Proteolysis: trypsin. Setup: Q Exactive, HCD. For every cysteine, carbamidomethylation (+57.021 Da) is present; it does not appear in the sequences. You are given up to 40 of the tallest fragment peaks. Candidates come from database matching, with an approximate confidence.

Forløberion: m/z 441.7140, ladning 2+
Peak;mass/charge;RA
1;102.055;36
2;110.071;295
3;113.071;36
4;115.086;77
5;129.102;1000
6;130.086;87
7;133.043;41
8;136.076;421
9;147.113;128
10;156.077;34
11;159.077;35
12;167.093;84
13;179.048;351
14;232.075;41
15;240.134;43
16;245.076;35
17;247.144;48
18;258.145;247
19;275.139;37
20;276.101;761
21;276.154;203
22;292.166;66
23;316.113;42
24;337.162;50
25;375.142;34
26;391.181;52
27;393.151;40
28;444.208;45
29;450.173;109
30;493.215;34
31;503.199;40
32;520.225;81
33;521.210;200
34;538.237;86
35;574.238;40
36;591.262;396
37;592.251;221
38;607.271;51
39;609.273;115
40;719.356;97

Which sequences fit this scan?
YKAEDEK (secure, 99%)

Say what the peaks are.
y1-H2O 129.102, immonium Y 136.076, y5 591.262, y2-H2O 258.145, y2 276.154, y1 147.113, y6 719.356, y1-NH3 130.086, y4 520.225, b2 292.166, y3 391.181, b5 607.271, internal KAED 444.208, internal AED 316.113, y5-NH3 574.238, y4-NH3 503.199, b2-NH3 275.139, immonium E 102.055

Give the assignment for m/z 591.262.
The ion observed at m/z 591.262 is y5. It represents the last 5 residues (AEDEK), charge 1+.

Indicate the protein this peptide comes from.
Heat shock cognate 71 kDa protein (HSPA8, P11142), residues 525 to 531.

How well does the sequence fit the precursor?
The computed m/z is 441.7138; the error is therefore +0.4 ppm.